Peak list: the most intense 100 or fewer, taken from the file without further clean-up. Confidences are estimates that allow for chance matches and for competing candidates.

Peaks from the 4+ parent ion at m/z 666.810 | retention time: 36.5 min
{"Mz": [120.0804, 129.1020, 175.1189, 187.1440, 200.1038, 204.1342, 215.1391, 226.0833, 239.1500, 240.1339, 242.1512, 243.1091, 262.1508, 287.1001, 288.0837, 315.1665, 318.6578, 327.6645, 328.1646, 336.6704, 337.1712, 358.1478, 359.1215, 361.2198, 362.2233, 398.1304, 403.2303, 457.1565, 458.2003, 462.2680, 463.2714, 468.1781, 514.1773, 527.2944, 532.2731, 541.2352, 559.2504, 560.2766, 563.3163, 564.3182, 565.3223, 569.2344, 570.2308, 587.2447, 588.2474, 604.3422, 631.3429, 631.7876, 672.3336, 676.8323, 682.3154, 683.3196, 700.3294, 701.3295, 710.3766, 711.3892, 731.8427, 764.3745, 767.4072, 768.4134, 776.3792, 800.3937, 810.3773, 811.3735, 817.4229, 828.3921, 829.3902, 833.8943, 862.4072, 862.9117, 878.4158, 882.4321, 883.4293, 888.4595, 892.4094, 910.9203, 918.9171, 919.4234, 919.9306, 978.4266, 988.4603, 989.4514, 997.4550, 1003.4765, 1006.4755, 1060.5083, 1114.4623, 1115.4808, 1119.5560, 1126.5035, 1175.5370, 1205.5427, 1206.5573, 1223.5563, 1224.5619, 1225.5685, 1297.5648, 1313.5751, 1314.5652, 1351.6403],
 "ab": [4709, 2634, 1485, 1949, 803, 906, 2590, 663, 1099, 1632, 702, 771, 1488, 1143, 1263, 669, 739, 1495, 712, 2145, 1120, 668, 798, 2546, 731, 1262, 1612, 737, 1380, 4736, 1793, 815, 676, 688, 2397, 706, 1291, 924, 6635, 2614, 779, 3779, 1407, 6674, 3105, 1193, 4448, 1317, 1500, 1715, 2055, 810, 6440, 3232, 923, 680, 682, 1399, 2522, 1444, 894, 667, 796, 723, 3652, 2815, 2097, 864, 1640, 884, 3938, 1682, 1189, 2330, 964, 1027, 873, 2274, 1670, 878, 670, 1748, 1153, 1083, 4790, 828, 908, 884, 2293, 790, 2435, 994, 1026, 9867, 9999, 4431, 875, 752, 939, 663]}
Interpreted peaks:
  175.1189 y(1)
  262.1508 y(2)
  361.2198 y(3)
  462.2680 y(4)
  563.3163 y(5)
  710.3766 y(6)
  767.4072 y(7)
  882.4321 y(8)
  997.4550 y(9)
  1126.5035 y(10)
  1223.5563 y(11)
  1351.6403 y(12)
  918.9171 y(17)(2+)
  458.2003 b(4)
  587.2447 b(5)
  700.3294 b(6)
  828.3921 b(7)
  1114.4623 b(10)
  1313.5751 b(12)
  1205.5427 y(11)-18
  731.8427 y(13)-17(2+)
  569.2344 b(5)-18
  682.3154 b(6)-18
  810.3773 b(7)-18
  559.2504 a(5)
  672.3336 a(6)
  800.3937 a(7)
  200.1038 internal AQ
  242.1512 internal IQ
  243.1091 internal QN
  287.1001 internal NGD
  288.0837 internal DDG
  457.1565 internal PEDD
  514.1773 internal PEDDG
  120.0804 Imm-F
  362.2233 y(3) isotope
  463.2714 y(4) isotope
  564.3182 y(5) isotope
  565.3223 y(5) 2nd isotope
  588.2474 b(5) isotope
  683.3196 b(6)-18 isotope
  701.3295 b(6) isotope
  768.4134 y(7) isotope
  811.3735 b(7)-18 isotope
  829.3902 b(7) isotope
  883.4293 y(8) isotope
  1224.5619 y(11) isotope
  1225.5685 y(11) 2nd isotope
Rank 1: EGRDEIQNGDAQKPEDDGFTTVSR, 0.99
Mods: none
Chemical formula: C108H170N34O45
Matched intensity: 58%
Source protein: Eukaryotic initiation factor-3 subunit 10, putative (TGME49_201680, S8GP08)
Protein positions: 1006-1029
Species: Toxoplasma gondii
Residues the ladder does not order: E1-D4, N8-D10, A11-Q12

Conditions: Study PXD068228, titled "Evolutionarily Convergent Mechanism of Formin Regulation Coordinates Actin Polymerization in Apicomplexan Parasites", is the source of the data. Origin (species): Toxoplasma gondii ME49. Sample conditions: strain: ME49; extract: in-gel tryptic digest. Protein cleavage by trypsin. Mass spectrometer used: Orbitrap Eclipse.